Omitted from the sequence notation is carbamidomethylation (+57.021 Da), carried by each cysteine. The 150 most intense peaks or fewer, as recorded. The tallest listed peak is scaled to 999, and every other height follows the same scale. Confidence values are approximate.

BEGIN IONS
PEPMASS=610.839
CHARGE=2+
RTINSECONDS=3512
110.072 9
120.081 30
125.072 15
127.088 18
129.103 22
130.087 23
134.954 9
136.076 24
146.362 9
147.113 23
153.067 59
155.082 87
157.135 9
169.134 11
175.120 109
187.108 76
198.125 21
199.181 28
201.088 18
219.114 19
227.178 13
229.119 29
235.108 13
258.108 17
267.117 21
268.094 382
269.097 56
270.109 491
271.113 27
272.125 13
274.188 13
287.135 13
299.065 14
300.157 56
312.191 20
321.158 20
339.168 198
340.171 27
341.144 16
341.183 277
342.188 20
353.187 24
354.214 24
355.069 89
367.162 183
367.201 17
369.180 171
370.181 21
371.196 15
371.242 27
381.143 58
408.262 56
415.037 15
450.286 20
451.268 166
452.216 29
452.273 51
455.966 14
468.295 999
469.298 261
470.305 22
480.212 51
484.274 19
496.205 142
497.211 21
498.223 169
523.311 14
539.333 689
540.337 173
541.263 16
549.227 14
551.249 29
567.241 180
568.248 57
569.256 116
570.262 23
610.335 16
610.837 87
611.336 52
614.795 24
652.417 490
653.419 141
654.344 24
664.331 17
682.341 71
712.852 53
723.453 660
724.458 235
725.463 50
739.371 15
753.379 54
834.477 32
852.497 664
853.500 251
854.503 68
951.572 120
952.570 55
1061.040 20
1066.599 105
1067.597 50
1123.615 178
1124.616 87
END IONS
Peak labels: a2 at 127.088, b2 at 155.082, y1 at 175.120, internal-EA at 201.088, internal-VE at 229.119, b3 at 270.109, b3+i at 271.113, internal-GDV at 272.125, y2 at 274.188, internal-VEA at 300.157, a4 at 341.183, a4+i at 342.188, y3-NH3 at 354.214, b4 at 369.180, b4+i at 370.181, y3 at 371.242, y4-H2O at 450.286, y4-NH3 at 451.268, y4-NH3+i at 452.273, y4 at 468.295, y4+i at 469.298, y4+2i at 470.305, b5-H2O at 480.212, b5 at 498.223, y5 at 539.333, y5+i at 540.337, a6 at 541.263, b6-H2O at 551.249, b6 at 569.256, b6+i at 570.262, p^2 at 610.837, p^2+i at 611.336, y6 at 652.417, y6+i at 653.419, a7 at 654.344, b7-H2O at 664.331, b7 at 682.341, y7 at 723.453, y7+i at 724.458, y7+2i at 725.463, b8 at 753.379, y8 at 852.497, y8+i at 853.500, y8+2i at 854.503, y9 at 951.572, y9+i at 952.570, y10 at 1066.599, y10+i at 1067.597, y11 at 1123.615, y11+i at 1124.616
Candidates, best first:
- PGDVEALAPPVR: 0.99
Mods: none
Chemical formula: C54H89N15O17
Matched intensity: 77%
Bond coverage: 11 of 11
Measured neutral mass: 1219.663 Da
Residues whose order the peaks leave open: none

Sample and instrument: This one is from Homo sapiens. Method used for fragmentation: HCD.